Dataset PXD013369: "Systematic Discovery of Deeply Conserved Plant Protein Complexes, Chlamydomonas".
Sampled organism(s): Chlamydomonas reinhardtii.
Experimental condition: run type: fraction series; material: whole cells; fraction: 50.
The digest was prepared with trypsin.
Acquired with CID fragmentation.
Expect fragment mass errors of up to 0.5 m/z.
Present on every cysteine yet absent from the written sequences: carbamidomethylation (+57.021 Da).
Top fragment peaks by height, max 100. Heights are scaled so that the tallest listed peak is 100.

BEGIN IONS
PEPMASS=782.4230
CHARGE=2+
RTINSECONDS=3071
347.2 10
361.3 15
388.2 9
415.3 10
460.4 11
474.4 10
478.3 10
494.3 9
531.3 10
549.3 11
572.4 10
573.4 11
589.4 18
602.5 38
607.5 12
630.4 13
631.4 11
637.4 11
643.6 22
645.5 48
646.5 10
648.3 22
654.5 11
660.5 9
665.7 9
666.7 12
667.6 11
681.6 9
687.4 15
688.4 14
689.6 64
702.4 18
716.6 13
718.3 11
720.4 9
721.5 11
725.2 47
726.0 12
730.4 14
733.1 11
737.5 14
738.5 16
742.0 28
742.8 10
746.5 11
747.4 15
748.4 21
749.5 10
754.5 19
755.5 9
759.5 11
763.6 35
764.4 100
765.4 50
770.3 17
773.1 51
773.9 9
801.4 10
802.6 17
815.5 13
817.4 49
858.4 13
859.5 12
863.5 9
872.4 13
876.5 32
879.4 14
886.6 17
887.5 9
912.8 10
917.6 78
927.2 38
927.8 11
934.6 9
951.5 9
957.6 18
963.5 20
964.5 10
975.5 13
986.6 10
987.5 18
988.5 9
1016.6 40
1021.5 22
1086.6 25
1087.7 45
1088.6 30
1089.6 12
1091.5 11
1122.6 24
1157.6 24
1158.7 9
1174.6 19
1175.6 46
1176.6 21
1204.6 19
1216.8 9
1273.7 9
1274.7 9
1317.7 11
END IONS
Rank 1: DYKAEAALLLETAR 0.99
Molecular formula: C69H114N18O23; Calculated mass: 1562.8304 Da; Error: +0.7 ppm; Matched intensity: 17%; Bond coverage: 10 of 13; Organism: Chlamydomonas reinhardtii; Observed mass: 1562.831 Da; Order not shown by the fragments: L10-E11, T12-R14
Ions assigned:
347.2 y3+
478.3 b4+
589.4 y5+
607.5 b5+
643.6 y12++
702.4 y6+
725.2 y13++
773.1 parent-H2O++
815.5 y7+
886.6 y8+
887.5 y8+ iso1
957.6 y9+
975.5 b9+
1086.6 y10+
1157.6 y11+
1158.7 y11+ iso1